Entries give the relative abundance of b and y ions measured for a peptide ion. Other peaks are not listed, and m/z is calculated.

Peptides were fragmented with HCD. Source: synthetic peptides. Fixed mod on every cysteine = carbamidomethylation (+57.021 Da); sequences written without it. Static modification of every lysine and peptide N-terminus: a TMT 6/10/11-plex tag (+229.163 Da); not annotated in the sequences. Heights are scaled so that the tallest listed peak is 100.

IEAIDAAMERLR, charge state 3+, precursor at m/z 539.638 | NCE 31
175.119 14 y1
222.656 14 y3²⁺
287.177 2 y4²⁺
288.203 2 y2
343.254 5 b1
352.697 2 y5²⁺
388.216 3 y6²⁺
423.734 100 y7²⁺
444.304 3 y3
472.297 9 b2
481.248 2 y8²⁺
543.334 23 b3
573.308 4 y10²⁺
637.830 6 y11²⁺
656.418 6 b4
665.355 8 b10²⁺
704.387 2 y5
721.897 6 b11²⁺
771.445 44 b5
775.424 2 y6
842.482 5 b6
846.461 2 y7
913.519 3 b7
1173.602 1 b9

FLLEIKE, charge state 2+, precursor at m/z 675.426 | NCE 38
377.239 100 b1
490.323 79 b2
505.318 48 y2
601.899 35 b6²⁺
603.407 43 b3
618.402 46 y3
732.449 75 b4
747.445 46 y4
845.533 28 b5
860.529 46 y5
973.613 50 y6

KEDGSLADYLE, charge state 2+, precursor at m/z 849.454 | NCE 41
148.060 5 y1
261.145 6 y2
488.279 29 b5²⁺
544.821 15 b6²⁺
580.340 14 b7²⁺
587.428 4 b1
637.853 100 b8²⁺
716.471 3 b2
719.385 3 b9²⁺
831.498 10 b3
888.519 2 b4
975.551 6 b5
1088.635 2 b6
1159.672 2 b7
1274.699 12 b8

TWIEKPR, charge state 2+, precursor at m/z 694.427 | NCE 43
175.119 39 y1
272.172 70 y2
331.218 100 b1
436.282 3 y5²⁺
517.297 76 b2
529.321 5 y6²⁺
558.845 19 b5²⁺
607.371 9 b6²⁺
629.430 61 y3
630.381 31 b3
758.472 31 y4
759.424 48 b4
871.556 22 y5
1057.636 42 y6
1116.682 5 b5

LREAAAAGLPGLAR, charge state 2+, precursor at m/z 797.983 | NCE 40
175.119 100 y1
246.156 9 y2
342.214 3 y7²⁺
343.254 19 b1
456.777 6 b7²⁺
485.288 48 b8²⁺
499.355 11 b2
513.314 22 y5
541.830 25 b9²⁺
590.356 3 b10²⁺
618.867 21 b11²⁺
626.398 8 y6
626.860 4 y13²⁺
628.398 7 b3
683.420 11 y7
699.435 8 b4
710.927 5 b13²⁺
754.457 13 y8
770.472 3 b5
825.494 14 y9
896.531 12 y10
912.546 6 b7
967.568 18 y11
969.568 30 b8
1082.652 16 b9
1096.611 12 y12

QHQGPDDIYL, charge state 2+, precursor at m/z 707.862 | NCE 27
295.165 9 y2
358.229 2 b1
446.727 7 b6²⁺
495.288 6 b2
504.241 100 b7²⁺
560.783 96 b8²⁺
623.346 8 b3
642.315 45 b9²⁺
680.368 4 b4
735.356 1 y6
792.377 2 y7
892.447 2 b6
1007.474 4 b7
1120.558 6 b8